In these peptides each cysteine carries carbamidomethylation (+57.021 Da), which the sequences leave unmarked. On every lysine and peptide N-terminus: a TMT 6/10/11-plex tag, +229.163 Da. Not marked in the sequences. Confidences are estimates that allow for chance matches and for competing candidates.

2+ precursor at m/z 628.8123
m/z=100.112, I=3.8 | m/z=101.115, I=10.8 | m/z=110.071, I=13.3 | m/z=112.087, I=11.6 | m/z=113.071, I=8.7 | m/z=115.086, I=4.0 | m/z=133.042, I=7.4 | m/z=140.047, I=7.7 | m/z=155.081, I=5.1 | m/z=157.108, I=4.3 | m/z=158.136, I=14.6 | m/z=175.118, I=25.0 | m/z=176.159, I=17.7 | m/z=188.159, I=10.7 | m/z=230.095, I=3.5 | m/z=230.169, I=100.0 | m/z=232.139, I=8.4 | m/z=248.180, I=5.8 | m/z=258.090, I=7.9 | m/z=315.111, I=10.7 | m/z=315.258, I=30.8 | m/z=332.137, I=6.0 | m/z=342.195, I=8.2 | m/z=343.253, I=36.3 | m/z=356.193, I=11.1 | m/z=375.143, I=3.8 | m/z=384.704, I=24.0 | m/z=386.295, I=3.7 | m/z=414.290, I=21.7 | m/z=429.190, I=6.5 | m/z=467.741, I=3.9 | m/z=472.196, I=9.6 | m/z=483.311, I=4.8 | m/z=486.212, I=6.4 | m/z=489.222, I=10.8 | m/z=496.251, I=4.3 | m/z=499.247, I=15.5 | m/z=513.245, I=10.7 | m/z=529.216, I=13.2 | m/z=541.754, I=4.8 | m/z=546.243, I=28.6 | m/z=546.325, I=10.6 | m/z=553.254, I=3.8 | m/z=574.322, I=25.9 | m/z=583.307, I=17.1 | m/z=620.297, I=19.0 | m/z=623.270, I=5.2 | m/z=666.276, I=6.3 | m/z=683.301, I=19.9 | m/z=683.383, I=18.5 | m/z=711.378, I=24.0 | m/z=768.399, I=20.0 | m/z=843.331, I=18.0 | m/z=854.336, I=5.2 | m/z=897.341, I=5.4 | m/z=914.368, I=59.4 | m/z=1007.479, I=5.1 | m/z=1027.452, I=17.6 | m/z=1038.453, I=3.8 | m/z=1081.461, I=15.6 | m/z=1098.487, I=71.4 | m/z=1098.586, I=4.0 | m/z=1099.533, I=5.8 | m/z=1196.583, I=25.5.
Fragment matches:
  175.118 y_1 +R
  232.139 y_2 +G
  489.222 y_4 +PC
  546.243 y_5 +G
  683.301 y_6 +H
  843.331 y_7 +C
  914.368 y_8 +A
  343.253 b_1 +I
  414.290 b_2 +A
  574.322 b_3 +C
  711.378 b_4 +H
  356.193 b_4^2
  768.399 b_5 +G
  384.704 b_5^2
  513.245 b_7^2 +PC
  541.754 b_8^2 +G
  157.108 y_1-18
  375.143 y_3-17
  472.196 y_4-17
  529.216 y_5-17
  666.276 y_6-17
  897.341 y_8-17
  1007.479 b_7-18
  315.258 a_1
  386.295 a_2
  546.325 a_3
  683.383 a_4
  620.297 prec-17^2
  155.081 internal GP
  230.095 internal PC-28
  258.090 internal PC
  315.111 internal GPC
  110.071 immonium H
  112.087 immonium R-17
  133.042 immonium C(cam)
  230.169 intact tag
Hits:
1) IACHGPCGR: 99%
Intensity explained: 67%; Backbone bonds with an ion: 7 of 8; From protein: Uncharacterized protein (NEMVEDRAFT_v1g243181, A7S6D7); Location: 190-198; Measured neutral mass: 1255.610 Da

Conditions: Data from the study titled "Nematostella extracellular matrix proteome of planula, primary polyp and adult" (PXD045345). This one is from Nematostella vectensis. The sample: material: decellularized mesoglea (extracellular matrix). Digest: trypsin. Note that the instrument was Q Exactive.